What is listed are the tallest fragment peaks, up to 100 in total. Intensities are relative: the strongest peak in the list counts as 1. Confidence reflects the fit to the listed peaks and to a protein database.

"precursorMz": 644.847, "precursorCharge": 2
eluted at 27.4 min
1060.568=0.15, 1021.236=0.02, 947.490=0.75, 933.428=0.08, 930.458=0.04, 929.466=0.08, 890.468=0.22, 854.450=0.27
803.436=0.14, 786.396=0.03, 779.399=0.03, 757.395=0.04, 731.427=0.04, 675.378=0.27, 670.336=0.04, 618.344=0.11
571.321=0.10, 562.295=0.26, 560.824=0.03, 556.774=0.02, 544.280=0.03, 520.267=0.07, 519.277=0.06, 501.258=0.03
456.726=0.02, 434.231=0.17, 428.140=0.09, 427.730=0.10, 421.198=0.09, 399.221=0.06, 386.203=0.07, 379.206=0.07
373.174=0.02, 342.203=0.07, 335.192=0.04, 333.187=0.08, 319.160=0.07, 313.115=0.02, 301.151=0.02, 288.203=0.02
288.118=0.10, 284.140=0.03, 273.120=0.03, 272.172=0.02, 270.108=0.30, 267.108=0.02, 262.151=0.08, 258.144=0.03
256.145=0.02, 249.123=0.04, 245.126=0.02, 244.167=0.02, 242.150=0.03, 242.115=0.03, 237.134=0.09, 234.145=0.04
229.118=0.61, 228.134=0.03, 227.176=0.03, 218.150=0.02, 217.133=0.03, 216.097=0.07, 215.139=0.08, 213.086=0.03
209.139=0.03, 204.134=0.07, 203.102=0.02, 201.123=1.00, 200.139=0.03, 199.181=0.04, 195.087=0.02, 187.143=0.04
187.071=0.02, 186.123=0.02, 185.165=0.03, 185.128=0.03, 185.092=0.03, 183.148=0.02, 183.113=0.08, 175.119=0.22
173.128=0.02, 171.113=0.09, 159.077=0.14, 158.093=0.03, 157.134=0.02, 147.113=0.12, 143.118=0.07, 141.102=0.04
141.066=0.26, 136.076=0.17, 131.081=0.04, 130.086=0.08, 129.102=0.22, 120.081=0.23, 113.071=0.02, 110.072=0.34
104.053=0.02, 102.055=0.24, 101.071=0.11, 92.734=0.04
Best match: DLLGSQIQTASR [0.99]
PTMs: none; Chemical formula: C53H93N17O20; Taxon: Salmonella enterica
What each peak is:
175.119 → y1
262.151 → y2
333.187 → y3
434.231 → y4
562.295 → y5
675.378 → y6
803.436 → y7
890.468 → y8
947.490 → y9
1060.568 → y10
229.118 → b2
342.203 → b3
399.221 → b4
158.093 → y1-NH3
245.126 → y2-NH3
544.280 → y5-H2O
930.458 → y9-NH3
201.123 → a2
131.081 → internal-AS-CO
141.066 → internal-AS-H2O
143.118 → internal-LG-CO
159.077 → internal-AS
171.113 → internal-LG
199.181 → internal-LL-CO
216.097 → internal-SQ
227.176 → internal-LL
242.150 → internal-QI
258.144 → internal-LGS
273.120 → internal-GSQ
301.151 → internal-QTA
386.203 → internal-LGSQ
101.071 → imm Q

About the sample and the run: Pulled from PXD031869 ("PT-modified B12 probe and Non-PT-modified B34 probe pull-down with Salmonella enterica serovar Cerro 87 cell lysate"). Source organism: Salmonella enterica subsp. enterica serovar Cerro. Sample conditions: strain: Cerro 87; material: cell lysate pull-down; medium: LB; treatment: PT-modified DNA probe B12 pull-down. Digested with trypsin. The experiment used Q Exactive as its mass spectrometer.